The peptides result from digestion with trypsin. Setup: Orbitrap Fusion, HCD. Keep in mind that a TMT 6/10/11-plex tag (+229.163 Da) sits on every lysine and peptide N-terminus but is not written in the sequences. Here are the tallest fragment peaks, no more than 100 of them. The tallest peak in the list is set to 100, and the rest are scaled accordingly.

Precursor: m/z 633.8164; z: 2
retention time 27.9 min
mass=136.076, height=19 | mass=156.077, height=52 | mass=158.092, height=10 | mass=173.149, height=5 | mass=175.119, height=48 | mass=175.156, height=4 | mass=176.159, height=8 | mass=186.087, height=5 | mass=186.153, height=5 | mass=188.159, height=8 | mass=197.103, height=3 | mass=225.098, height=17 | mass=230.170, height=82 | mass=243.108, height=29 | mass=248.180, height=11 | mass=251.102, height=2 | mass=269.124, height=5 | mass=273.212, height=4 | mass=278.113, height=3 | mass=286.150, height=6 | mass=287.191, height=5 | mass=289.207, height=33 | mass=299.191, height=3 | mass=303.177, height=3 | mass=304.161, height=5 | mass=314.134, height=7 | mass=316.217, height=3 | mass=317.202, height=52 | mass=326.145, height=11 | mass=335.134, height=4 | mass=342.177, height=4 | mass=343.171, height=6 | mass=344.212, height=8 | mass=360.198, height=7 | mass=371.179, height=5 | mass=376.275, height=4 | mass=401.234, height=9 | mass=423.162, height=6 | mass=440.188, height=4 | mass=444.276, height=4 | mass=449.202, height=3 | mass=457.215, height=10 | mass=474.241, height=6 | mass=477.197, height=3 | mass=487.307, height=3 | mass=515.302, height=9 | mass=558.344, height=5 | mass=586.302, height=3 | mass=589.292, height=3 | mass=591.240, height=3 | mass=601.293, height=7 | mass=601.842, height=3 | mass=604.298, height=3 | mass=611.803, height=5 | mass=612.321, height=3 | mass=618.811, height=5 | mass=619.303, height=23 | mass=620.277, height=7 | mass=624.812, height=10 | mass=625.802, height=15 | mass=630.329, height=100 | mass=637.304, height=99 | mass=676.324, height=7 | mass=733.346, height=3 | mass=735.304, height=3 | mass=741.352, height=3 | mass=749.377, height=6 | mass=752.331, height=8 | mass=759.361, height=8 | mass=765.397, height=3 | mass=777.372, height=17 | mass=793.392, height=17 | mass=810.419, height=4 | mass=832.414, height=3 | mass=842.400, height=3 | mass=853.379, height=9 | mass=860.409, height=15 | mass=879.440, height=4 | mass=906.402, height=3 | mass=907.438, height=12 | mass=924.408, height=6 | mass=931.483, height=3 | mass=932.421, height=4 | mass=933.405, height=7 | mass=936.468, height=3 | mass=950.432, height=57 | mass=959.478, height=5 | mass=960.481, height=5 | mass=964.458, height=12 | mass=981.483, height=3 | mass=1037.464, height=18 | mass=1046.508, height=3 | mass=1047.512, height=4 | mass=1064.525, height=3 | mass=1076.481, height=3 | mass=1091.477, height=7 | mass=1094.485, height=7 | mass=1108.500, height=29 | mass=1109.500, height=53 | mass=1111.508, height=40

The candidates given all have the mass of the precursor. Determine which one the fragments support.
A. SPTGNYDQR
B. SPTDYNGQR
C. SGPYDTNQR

B, that is, SPTDYNGQR. Totals of matched b and y ions: 8 for A, 14 for B and 6 for C.

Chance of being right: 99%
Peak annotations:
mz,ion
136.076,imm Y
158.092,y1-NH3+
175.119,y1+
186.087,GQ internal
230.170,cleaved tag
278.113,YN internal
286.150,y2-NH3+
289.207,a1+
303.177,y2+
314.134,PTD internal
317.202,b1+
335.134,YNG internal
343.171,y3-NH3+
360.198,y3+
457.215,y4-NH3+
474.241,y4+
477.197,PTDY internal
487.307,a3+
515.302,b3+
591.240,PTDYN internal
612.321,b4-H2O+
620.277,y5-NH3+
624.812,p-H2O++
630.329,b4+
637.304,y5+
735.304,y6-NH3+
752.331,y6+
765.397,a5+
793.392,b5+
853.379,y7+
879.440,a6+
907.438,b6+
932.421,y8-H2O+
933.405,y8-NH3+
950.432,y8+
964.458,b7+